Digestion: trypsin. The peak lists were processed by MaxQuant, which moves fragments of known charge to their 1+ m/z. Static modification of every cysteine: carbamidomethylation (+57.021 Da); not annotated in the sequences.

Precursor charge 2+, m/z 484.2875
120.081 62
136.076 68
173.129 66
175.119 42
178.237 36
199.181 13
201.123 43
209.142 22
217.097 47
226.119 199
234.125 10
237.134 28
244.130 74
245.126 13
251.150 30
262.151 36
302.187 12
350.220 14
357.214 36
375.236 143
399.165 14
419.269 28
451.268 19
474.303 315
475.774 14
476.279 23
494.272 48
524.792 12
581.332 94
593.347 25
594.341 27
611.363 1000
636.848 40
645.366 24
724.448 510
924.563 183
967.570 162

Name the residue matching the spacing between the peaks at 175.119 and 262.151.
With a residue mass of 87.032, serine (S) matches the gap of 87.032.

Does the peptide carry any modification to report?
Yes. Mods: carbamylation on the N-terminus.

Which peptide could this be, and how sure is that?
(carb)-SIIHVLSR
Certainty: very likely

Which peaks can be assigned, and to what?
173.129 LS-CO internal | 175.119 y1 | 201.123 LS internal | 209.142 HV-CO internal | 226.119 b2-H2O | 237.134 HV internal | 244.130 b2 | 245.126 y2-NH3 | 251.150 IH internal | 262.151 y2 | 350.220 IHV internal | 357.214 b3 | 375.236 y3 | 419.269 y7 2+ | 474.303 y4 | 475.774 p-NH3 2+ | 494.272 b4 | 593.347 b5 | 594.341 y5-NH3 | 611.363 y5 | 724.448 y6 | 967.570 p